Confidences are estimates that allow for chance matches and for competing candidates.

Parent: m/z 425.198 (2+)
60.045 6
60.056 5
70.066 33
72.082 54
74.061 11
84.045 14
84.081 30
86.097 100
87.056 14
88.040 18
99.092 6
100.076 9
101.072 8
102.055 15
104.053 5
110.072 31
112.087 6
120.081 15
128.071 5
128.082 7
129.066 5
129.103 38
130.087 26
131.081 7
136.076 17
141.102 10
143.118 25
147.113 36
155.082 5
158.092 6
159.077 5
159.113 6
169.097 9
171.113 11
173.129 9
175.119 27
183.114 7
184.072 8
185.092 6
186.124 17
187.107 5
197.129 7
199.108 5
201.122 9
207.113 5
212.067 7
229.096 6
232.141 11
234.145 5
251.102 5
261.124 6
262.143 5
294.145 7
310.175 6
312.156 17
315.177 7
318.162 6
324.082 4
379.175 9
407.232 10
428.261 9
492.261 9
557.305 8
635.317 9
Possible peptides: {"NNELM(ox)GR": 0.99}
Mods: oxidation on M5
Elemental formula: C32H56N12O13S
Monoisotopic mass: 848.3811 Da
Explained intensity: 30%
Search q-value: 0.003
Marked peaks: y1 at 175.119; y2 at 232.141; y3 at 379.175; y4 at 492.261; b2 at 229.096; y1-NH3 at 158.092; y3-CH4SO at 315.177; y4-CH4SO at 428.261; y5-CH4SO at 557.305; b2-NH3 at 212.067; a1 at 87.056; Imm-E-H2O at 84.045; Imm-L/I at 86.097; Imm-E at 102.055; Imm-M at 104.053; Imm-R-NH3 at 112.087

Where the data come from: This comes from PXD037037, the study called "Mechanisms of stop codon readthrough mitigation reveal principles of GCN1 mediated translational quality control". The study's record names Caenorhabditis elegans and Homo sapiens. The protein sample was treated with trypsin for digestion. The mass spectrometer used was Q Exactive HF, with HCD as the fragmentation method.